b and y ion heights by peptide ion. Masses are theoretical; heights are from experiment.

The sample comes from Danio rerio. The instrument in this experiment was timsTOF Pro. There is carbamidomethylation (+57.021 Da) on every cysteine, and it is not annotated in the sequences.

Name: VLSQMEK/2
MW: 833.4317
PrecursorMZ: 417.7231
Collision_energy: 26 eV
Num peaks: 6
213.16 14 b2
276.16 30 y2
407.20 46 y3
535.25 9 y4
622.29 100 y5
735.37 17 y6

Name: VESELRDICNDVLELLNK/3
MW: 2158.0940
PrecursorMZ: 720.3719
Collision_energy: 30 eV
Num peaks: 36
229.12 20 b2
261.16 30 y2
316.15 25 b3
365.23 45 y6++
374.24 32 y3
414.76 21 y7++
415.21 47 b7++
445.19 16 b4
471.75 35 b8++
487.32 94 y4
529.30 25 y9++
551.76 30 b9++
609.31 39 y10++
616.37 100 y5
665.86 16 y11++
666.30 39 b11++
714.38 37 b6
715.83 20 b12++
723.37 16 y12++
729.45 38 y6
772.37 22 b13++
801.42 22 y13++
828.52 14 y7
829.41 32 b7
836.90 20 b14++
857.96 28 y14++
893.44 25 b15++
922.48 29 y15++
942.49 20 b8
943.55 25 y8
966.00 26 y16++
1030.52 12 y17++
1057.59 23 y9
1102.52 7 b9
1217.62 6 y10
1331.59 7 b11

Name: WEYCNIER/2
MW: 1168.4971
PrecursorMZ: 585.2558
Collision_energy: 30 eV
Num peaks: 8
304.16 67 y2
316.13 100 b2
479.19 16 b3
531.29 51 y4
639.22 64 b4
691.32 89 y5
854.38 80 y6
983.43 36 y7

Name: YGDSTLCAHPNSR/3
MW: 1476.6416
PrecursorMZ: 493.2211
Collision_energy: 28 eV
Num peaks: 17
305.66 46 y5++
336.12 25 b3
376.19 26 y3
421.19 75 y7++
473.25 94 y4
477.73 100 y8++
528.26 43 y9++
571.77 45 y10++
610.31 55 y5
629.29 37 y11++
657.80 47 y12++
681.34 13 y6
841.37 9 y7
954.46 27 y8
1005.41 22 b9
1055.51 11 y9
1142.54 9 y10

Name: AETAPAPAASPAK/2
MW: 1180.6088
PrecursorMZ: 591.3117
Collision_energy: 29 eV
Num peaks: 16
201.09 20 b2
302.13 100 b3
315.20 19 y3
373.17 42 b4
402.23 15 y4
470.22 21 b5
473.27 10 y5
541.26 12 b6
544.31 14 y6
641.36 35 y7
709.35 13 b8
712.40 3 y8
780.39 10 b9
809.45 16 y9
880.49 6 y10
981.54 12 y11

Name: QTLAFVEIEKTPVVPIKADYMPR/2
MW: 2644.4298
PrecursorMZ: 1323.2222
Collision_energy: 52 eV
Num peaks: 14
230.11 86 b2
272.17 75 y2
414.23 39 b4
561.30 100 b5
566.28 65 y4
660.37 24 b6
681.30 18 y5
789.41 43 b7
902.50 53 b8
1031.54 73 b9
1090.57 53 y9
1159.64 69 b10
1260.68 51 b11
1486.81 39 y13

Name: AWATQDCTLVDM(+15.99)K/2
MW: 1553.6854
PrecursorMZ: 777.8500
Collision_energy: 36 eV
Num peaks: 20
258.12 27 b2
294.15 33 y2
329.16 58 b3
409.18 100 y3
430.21 25 b4
508.24 32 y4
558.27 12 b5
621.33 18 y5
673.29 17 b6
722.38 24 y6
833.32 12 b7
882.41 11 y7
934.37 5 b8
997.43 7 y8
1047.46 6 b9
1125.49 16 y9
1146.52 17 b10
1226.54 6 y10
1297.58 13 y11
1408.59 11 b12

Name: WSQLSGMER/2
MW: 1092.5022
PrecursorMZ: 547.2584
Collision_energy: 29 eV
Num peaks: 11
274.12 24 b2
304.16 12 y2
402.18 42 b3
435.20 21 y3
492.22 23 y4
515.26 42 b4
579.26 100 y5
602.29 50 b5
692.34 96 y6
820.40 26 y7
907.43 37 y8

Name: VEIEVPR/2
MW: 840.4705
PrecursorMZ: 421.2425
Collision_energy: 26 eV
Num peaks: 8
229.12 20 b2
272.17 32 y2
342.20 2 b3
371.24 52 y3
471.24 10 b4
500.28 39 y4
613.37 100 y5
742.41 23 y6

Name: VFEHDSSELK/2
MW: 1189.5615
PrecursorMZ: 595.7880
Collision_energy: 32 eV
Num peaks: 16
247.14 28 b2
260.20 61 y2
376.19 62 b3
389.24 71 y3
476.27 26 y4
513.25 25 b4
563.30 96 y5
628.27 62 b5
678.33 100 y6
715.30 41 b6
802.34 14 b7
815.39 20 y7
931.38 37 b8
944.43 59 y8
1044.46 9 b9
1091.50 25 y9

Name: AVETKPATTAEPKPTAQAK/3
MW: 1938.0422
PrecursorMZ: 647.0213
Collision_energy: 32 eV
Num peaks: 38
218.15 28 y2
300.16 24 b3
346.21 19 y3
401.20 25 b4
417.25 24 y4
420.75 28 y8++
450.25 26 b9++
485.27 41 y9++
518.29 19 y5
520.79 15 y10++
529.30 22 b5
550.29 28 b11++
571.31 29 y11++
615.35 85 y6
621.84 33 y12++
626.35 5 b6
657.36 27 y13++
697.39 17 b7
705.88 100 y14++
711.39 33 b14++
743.44 21 y7
769.93 39 y15++
797.43 22 b16++
798.44 25 b8
820.45 28 y16++
840.49 69 y8
861.46 20 b17++
884.98 5 y17++
896.98 16 b18++
899.48 11 b9
934.51 31 y18++
969.54 28 y9
970.52 23 b10
1040.57 20 y10
1099.56 5 b11
1141.62 15 y11
1313.71 13 y13
1410.76 5 y14